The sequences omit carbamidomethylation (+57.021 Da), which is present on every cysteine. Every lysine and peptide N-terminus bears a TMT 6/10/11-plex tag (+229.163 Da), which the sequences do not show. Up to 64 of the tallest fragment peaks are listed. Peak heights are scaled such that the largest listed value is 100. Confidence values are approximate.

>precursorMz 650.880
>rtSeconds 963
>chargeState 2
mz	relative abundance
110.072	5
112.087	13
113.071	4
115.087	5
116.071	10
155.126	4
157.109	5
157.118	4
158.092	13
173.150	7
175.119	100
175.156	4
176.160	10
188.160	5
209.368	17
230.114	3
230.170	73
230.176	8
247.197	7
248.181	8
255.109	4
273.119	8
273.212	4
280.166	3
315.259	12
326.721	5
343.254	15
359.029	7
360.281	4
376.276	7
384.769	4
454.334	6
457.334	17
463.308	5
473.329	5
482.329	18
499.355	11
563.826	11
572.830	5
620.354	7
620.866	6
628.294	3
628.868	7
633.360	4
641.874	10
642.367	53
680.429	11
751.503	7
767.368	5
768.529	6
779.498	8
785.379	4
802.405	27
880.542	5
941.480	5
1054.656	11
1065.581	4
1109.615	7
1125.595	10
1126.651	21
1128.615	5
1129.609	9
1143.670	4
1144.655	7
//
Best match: LRPTVTNDR
Conf.: 90%
Chemical formula: C52[13C]4H98N17[15N]O17
Intensity explained: 62%
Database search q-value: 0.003
Protein's organism: Homo sapiens
Observed mass: 1299.745 Da
Stretches of unproven order: P3-D8
Marked peaks: 175.119 -> y1; 802.405 -> y7; 343.254 -> b1; 499.355 -> b2; 1126.651 -> b8; 563.826 -> b8++; 157.109 -> y1-H2O; 158.092 -> y1-NH3; 273.119 -> y2-NH3; 785.379 -> y7-NH3; 941.480 -> y8-NH3; 482.329 -> b2-NH3; 680.429 -> b4-NH3; 779.498 -> b5-NH3; 880.542 -> b6-NH3; 1109.615 -> b8-NH3; 315.259 -> a1; 641.874 -> precursor-H2O++; 642.367 -> precursor-NH3++; 628.294 -> int(PTVTND); 112.087 -> immonium R-NH3; 230.170 -> intact tag

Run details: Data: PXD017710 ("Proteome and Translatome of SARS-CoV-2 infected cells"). This one is from Homo sapiens. Conditions of this sample: run type: fraction series; material: cells; fraction: 5. For digestion, trypsin was used. The instrument was Q Exactive HF, and the fragmentation method was HCD.